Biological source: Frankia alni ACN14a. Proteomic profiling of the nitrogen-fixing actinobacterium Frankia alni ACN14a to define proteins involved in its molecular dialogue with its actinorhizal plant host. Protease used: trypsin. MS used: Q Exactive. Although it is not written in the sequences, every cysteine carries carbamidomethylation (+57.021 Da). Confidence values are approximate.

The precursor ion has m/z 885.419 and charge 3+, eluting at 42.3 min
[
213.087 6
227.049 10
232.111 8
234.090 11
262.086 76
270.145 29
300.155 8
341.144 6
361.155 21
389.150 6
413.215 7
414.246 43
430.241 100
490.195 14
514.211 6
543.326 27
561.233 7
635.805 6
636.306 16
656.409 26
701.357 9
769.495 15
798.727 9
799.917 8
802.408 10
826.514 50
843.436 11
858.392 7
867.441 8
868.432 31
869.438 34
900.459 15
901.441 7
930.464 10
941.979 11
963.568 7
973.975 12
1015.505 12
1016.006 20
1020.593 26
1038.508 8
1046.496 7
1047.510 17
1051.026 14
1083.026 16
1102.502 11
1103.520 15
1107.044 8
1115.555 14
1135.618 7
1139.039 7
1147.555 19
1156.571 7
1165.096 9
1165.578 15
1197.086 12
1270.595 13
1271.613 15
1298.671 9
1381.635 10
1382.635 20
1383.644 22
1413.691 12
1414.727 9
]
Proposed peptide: TCVEAFM(ox)NSGKDYDGHGLLIPTGR (prob. 0.99)
Chemical formula: C113H176N32O38S2; Theoretical neutral mass: 2653.2265 Da; Intensity explained: 60%; Backbone bonds with an ion: 18 of 23; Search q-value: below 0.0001; From protein: Leu/Ile/Val/Thr-binding protein putative signal peptide (FRAAL1482, Q0RQN5); Protein positions: 372-395; Neutral mass: 2653.235 Da; Stretches of unproven order: T1-C2, G10-K11, P21-R24
Assigned peaks: 430.24 [y4]; 543.33 [y5]; 656.41 [y6]; 769.50 [y7]; 826.51 [y8]; 963.57 [y9]; 1020.59 [y10]; 1135.62 [y11]; 1298.67 [y12]; 1413.69 [y13]; 799.92 [y15^2+]; 843.44 [y16^2+]; 900.46 [y17^2+]; 973.98 [y18^2+]; 1047.51 [y19^2+]; 1083.03 [y20^2+]; 1147.56 [y21^2+]; 1197.09 [y22^2+]; 262.09 [b2]; 361.16 [b3]; 490.20 [b4]; 561.23 [b5]; 413.22 [y4-NH3]; 941.98 [y18-CH4SO^2+]; 1015.51 [y19-CH4SO^2+]; 1038.51 [y19-H2O^2+]; 1051.03 [y20-CH4SO^2+]; 1115.56 [y21-CH4SO^2+]; 1139.04 [y21-NH3^2+]; 234.09 [a2]; 300.16 [int VEA]; 389.15 [int CVE]; 1016.01 [y19-CH4SO^2+ iso1]
Probably co-isolated: WRPELADPAETDPAGDGATATDPAAR, 3+, precursor 884.42. Ions: 414.25 [y4]; 701.36 [y7]; 802.41 [y8]; 868.43 [b7]; 930.46 [y10]; 1270.60 [y14]; 1381.64 [b12]